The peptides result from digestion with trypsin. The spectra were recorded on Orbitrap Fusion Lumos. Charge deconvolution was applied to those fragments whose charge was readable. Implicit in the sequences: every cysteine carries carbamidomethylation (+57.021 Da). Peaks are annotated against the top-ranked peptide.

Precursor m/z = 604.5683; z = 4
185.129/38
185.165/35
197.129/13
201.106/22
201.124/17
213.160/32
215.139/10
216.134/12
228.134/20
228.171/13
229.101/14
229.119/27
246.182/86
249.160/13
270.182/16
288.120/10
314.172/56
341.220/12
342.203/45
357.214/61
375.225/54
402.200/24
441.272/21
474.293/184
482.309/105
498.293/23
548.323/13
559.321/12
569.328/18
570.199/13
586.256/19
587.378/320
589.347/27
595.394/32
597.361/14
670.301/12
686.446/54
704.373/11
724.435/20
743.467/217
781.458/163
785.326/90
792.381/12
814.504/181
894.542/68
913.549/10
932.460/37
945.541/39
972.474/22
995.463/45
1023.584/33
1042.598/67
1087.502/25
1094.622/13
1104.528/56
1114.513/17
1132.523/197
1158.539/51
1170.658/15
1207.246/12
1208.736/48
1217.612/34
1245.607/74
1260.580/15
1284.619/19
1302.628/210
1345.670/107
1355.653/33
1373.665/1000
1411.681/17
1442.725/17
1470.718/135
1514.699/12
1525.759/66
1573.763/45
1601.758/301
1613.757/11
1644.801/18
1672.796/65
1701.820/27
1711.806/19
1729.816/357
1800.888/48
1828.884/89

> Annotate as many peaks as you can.
185.165: internal VI-CO; 201.106: internal PM-CO; 201.124: internal VE-CO; 213.160: internal VI; 216.134: b2; 228.134: internal AGV; 228.171: y2-H2O; 229.101: internal PM; 229.119: internal VE; 246.182: y2; 270.182: internal GVI; 341.220: internal AGVI; 342.203: internal IVE; 357.214: y3-H2O; 375.225: y3; 402.200: b4; 441.272: internal VIVE; 474.293: y4; 587.378: y5; 589.347: internal PLHIGA; 670.301: b6; 686.446: y6; 743.467: y7; 785.326: b7; 792.381: b15-H2O²⁺; 814.504: y8; 945.541: y9; 995.463: b9; 1042.598: y10; 1104.528: a10; 1114.513: b10-H2O; 1132.523: b10; 1170.658: y12; 1217.612: a11; 1245.607: b11; 1284.619: b12-H2O; 1302.628: b12; 1345.670: a13; 1355.653: b13-H2O; 1373.665: b13; 1442.725: a14; 1470.718: b14; 1573.763: a15; 1601.758: b15; 1644.801: a16; 1672.796: b16; 1701.820: a17; 1711.806: b17-H2O; 1729.816: b17; 1800.888: a18; 1828.884: b18

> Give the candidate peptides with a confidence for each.
SKADMHDPLHIGAPMAGVIVEVK (very high, 99%)

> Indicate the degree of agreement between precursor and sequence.
The error is -0.4 ppm relative to the theoretical m/z of 604.5685.

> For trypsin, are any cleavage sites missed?
1 missed, following K2.

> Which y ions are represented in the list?
y2, y3, y4, y5, y6, y7, y8, y9, y10 and y12.